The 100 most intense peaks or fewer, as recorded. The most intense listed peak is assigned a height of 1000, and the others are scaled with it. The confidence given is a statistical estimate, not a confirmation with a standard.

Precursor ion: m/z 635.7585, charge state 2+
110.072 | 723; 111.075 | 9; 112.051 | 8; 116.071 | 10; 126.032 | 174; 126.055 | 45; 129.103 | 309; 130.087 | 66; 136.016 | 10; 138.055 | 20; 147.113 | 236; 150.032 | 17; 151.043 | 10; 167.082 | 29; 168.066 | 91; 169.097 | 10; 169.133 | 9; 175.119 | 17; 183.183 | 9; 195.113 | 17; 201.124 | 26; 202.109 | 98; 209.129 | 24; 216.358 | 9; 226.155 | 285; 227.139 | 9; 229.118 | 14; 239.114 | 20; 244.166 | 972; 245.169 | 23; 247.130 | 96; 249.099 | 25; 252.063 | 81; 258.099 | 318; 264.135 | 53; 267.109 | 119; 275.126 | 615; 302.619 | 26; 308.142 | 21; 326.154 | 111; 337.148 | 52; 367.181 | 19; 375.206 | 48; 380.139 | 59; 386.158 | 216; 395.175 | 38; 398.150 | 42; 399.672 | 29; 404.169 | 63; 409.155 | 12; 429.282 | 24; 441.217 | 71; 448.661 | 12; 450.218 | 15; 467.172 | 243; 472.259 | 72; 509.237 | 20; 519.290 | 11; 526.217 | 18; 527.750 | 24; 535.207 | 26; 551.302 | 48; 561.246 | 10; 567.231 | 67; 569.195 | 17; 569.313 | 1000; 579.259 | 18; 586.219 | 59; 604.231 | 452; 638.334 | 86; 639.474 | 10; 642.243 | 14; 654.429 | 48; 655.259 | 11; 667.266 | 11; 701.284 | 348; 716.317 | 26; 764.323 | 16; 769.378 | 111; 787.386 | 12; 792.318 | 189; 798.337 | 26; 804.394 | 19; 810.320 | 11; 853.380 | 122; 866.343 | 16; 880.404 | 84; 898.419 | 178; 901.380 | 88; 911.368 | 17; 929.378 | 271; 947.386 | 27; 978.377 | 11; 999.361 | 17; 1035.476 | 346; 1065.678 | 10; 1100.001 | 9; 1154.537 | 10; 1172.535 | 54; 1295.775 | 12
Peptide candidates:
1) HHEMS[+79.9663]PPMPK 0.99
Chemical formula: C51H80N15O17PS2
Calculated monoisotopic mass: 1269.5036 Da
Precursor error: -0.9 ppm
Ion assignments: 147.113 y1; 244.166 y2; 375.206 y3; 472.259 y4; 569.313 y5; 567.231 y9(2+); 275.126 b2; 404.169 b3; 535.207 b4; 448.661 b7(2+); 129.103 y1-H2O; 130.087 y1-NH3; 226.155 y2-H2O; 227.139 y2-NH3; 638.334 y6-H3PO4; 769.378 y7-H3PO4; 898.419 y8-H3PO4; 978.377 y8-H2O; 1035.476 y9-H3PO4; 386.158 b3-H2O; 604.231 b5-H3PO4; 302.619 b5-H3PO4(2+); 701.284 b6-H3PO4; 798.337 b7-H3PO4; 399.672 b7-H3PO4(2+); 929.378 b8-H3PO4; 247.130 a2; 195.113 int PP; 239.114 int HE-CO; 249.099 int HE-H2O; 267.109 int HE; 326.154 int PPM; 380.139 int HEM-H2O; 398.150 int HEM; 110.072 Imm-H; 111.075 Imm-H 13C; 245.169 y2 13C

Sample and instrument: Species sampled: Exaiptasia diaphana. Experimental condition: material: whole anemones; extract: TiO2 phosphopeptide enrichment after high pH fractionation. Protease used: trypsin. Processing: isotope clusters collapsed and converted to charge 1; other peaks left as measured.